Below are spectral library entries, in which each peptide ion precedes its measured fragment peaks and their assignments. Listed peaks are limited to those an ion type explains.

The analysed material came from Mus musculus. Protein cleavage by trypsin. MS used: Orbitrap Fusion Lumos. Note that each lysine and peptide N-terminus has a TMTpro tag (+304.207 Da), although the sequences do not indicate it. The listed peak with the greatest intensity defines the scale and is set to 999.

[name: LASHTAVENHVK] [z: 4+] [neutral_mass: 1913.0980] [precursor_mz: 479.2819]
#m/z (Th)	I(rel)	ion
110.071	999	immonium H
145.097	15	int. TA-CO
173.092	27	int. TA
209.139	27	int. HV-CO
221.103	14	int. HT-H2O
224.114	22	int. NH-CO
237.134	19	int. HV
239.113	16	int. HT
252.109	30	int. NH
305.214	120	whole tag
381.151	19	int. ENH
390.303	37	a1
418.298	131	b1
451.319	619	y1
461.340	14	a2
489.335	195	b2
548.372	48	a3
550.387	241	y2
558.354	98	b3-H2O
685.431	100	a4
687.446	41	y3
695.414	36	b4-H2O
713.425	112	b4
796.462	119	b5-H2O
801.488	29	y4
814.473	136	b5
885.511	119	b6
930.530	27	y5
956.583	26	a7
966.568	35	b7-H2O
984.579	62	b7
1029.601	17	y6
1083.614	14	y7-NH3
1095.611	42	b8-H2O
1100.637	20	y7
1113.616	56	b8
1199.666	14	a9
1201.683	45	y8
1209.652	59	b9-H2O
1227.663	77	b9
1336.729	27	a10
1346.712	17	b10-H2O
1364.721	14	b10
//
Probability correct: 0.99

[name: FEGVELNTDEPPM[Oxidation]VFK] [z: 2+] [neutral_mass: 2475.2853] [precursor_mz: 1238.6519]
#m/z (Th)	I(rel)	ion
305.214	174	whole tag
424.287	90	a1
451.320	411	y1
452.282	288	b1
581.326	285	b2
598.389	330	y2
638.348	300	b3
697.457	127	y3
709.421	160	a4
737.415	239	b4
866.459	459	b5
877.547	196	y5-CH4SO
974.599	999	y6-CH4SO
979.539	268	b6
1038.593	235	y6
1093.582	106	b7
1309.659	444	b9
1438.703	330	b10
//
Probability correct: 0.99

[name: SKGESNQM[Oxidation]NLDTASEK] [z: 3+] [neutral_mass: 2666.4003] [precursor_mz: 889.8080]
#m/z (Th)	I(rel)	ion
305.215	354	whole tag
451.321	720	y1
505.808	181	b4++
549.327	116	b5++
580.363	402	y2
606.348	300	b6++
667.395	999	y3
738.432	522	y4
800.917	362	b9++
839.481	626	y5
954.507	783	y6
1010.615	113	b4
1067.588	273	y7
1211.691	173	b6
1311.750	367	a7
1339.748	782	b7
1422.785	212	b8-CH4SO
1536.831	406	b9-CH4SO
1764.939	339	b11-CH4SO
//
Probability correct: 0.99